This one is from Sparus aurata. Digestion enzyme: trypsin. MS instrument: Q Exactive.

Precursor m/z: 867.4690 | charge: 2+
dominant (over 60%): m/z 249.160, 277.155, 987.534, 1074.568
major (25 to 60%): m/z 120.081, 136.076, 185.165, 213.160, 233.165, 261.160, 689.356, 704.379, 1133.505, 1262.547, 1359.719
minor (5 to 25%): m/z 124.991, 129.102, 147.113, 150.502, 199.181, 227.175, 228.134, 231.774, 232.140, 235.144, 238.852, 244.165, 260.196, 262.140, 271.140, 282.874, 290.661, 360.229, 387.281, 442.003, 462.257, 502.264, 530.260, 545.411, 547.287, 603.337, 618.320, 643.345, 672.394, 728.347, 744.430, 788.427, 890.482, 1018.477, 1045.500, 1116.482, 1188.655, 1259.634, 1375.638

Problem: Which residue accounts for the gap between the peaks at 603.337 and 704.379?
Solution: Here the gap is 101.042, a match for threonine (T) with its residue mass of 101.048.

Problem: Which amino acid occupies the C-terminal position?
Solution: K (lysine).

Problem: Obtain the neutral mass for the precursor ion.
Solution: The calculation (m/z − 1.00728) × 2 returns 1732.923 Da.

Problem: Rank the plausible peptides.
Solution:
- LYVGNLSPSVTVEDLK 0.99

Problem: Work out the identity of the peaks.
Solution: [(129.10, "y1-18"), (136.08, "immonium Y"), (147.11, "y1"), (249.16, "a2"), (260.20, "y2"), (271.14, "VGN internal"), (277.16, "b2"), (530.26, "b5-17"), (547.29, "b5"), (603.34, "y5"), (643.35, "b6-17"), (704.38, "y6"), (890.48, "y8"), (987.53, "y9"), (1074.57, "y10"), (1359.72, "b13")]